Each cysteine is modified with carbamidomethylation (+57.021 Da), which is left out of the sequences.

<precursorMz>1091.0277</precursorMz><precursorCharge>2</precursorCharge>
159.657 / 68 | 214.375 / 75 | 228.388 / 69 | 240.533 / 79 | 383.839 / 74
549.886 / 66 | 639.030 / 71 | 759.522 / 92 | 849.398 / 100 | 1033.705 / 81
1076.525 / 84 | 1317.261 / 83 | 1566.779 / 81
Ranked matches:
* TGVFSGTNNQVAGVDEPDFVK	60%
* another sequence or form	40%
Assigned peaks: y7 849.40, y10 1076.53

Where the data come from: The sample is from Nitrososphaera viennensis EN76. Conditions of this sample: strain: EN76; material: membrane fraction; medium: freshwater medium with ammonium chloride and pyruvate; setting: continuous bioreactor culture; extract: n-dodecyl-beta-D-maltoside solubilised membrane proteins, gel bands. Proteins were subjected to digestion with trypsin. Instrument: Q Exactive HF. Processing: isotope clusters collapsed and converted to charge 1; other peaks left as measured.